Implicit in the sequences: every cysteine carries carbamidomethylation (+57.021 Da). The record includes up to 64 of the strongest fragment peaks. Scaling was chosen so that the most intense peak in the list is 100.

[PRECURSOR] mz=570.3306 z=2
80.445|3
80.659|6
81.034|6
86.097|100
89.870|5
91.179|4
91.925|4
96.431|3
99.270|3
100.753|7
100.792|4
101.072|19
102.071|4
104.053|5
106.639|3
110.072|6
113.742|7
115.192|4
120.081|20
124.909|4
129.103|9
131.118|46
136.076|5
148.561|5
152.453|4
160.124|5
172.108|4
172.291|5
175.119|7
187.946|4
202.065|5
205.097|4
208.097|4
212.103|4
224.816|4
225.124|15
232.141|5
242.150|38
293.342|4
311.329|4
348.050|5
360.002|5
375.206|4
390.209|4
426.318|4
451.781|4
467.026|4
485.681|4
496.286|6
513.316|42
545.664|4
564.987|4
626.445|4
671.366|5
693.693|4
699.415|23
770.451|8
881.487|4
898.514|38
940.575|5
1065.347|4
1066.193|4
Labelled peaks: 175.119 -> y_1 +R; 232.141 -> y_2 +G; 513.316 -> y_5 +PIA; 699.415 -> y_7 +SV; 770.451 -> y_8 +A; 898.514 -> y_9 +Q; 242.150 -> b_2 +LQ; 496.286 -> y_5-NH3; 881.487 -> y_9-NH3; 225.124 -> b_2-NH3; 86.097 -> L/I immonium; 101.072 -> Q immonium
Sequence: LQQASVPIAGR, very high
Modified residues: none
Calculated mass: 1138.6459 Da
Precursor error: +0.7 ppm
Bond coverage: 6 of 10
Measured neutral mass: 1138.647 Da

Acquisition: Peptides were generated by digestion with trypsin. The measurements were made on Q Exactive.